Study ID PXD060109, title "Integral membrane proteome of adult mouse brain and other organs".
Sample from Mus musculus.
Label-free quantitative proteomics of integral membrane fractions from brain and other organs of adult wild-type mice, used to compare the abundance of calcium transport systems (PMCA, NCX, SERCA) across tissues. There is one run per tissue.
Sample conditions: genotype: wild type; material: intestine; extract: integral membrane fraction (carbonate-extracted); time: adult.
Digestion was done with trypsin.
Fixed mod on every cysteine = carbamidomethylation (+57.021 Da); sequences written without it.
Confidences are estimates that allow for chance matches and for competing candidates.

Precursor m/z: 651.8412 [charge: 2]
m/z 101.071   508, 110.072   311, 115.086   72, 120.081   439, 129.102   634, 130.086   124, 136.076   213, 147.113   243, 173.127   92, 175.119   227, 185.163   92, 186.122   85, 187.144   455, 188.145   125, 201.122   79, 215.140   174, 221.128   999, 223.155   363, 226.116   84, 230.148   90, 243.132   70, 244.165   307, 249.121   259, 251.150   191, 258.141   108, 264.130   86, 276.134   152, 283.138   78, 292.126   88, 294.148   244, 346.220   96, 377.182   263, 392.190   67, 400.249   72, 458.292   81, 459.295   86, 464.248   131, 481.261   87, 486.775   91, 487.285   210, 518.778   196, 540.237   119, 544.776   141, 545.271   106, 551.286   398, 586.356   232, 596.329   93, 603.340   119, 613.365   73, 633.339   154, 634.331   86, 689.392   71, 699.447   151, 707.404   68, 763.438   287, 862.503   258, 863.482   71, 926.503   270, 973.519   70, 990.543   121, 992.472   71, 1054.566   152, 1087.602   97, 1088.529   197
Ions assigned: 147.113 y1 +K; 294.148 y2 +M[Oxidation]; 464.248 y4 +GI; 551.286 y5 +S; 763.438 y7 +IV; 926.503 y8 +Y; 1054.566 y9 +Q; 249.121 b2 +TF; 377.182 b3 +Q; 129.102 y1-H2O; 130.086 y1-NH3; 230.148 y2-CH4SO; 487.285 y5-CH4SO; 586.356 y6-CH4SO; 862.503 y8-CH4SO; 518.778 y9-H2O^2+; 221.128 a2; 101.071 imm(Q); 120.081 imm(F); 136.076 imm(Y)
Call: TFQYIVSGIM[Oxidation]K (99%)
Modifications: oxidation on M10
Molecular formula: C60H95N13O17S
Precursor mass error: -0.9 ppm
Bond coverage: 7 of 10
Protein: Neutral ceramidase (Asah2, Q9JHE3)
Residues: 195-205
Residues the ladder does not order: T1-F2, I5-V6, G8-I9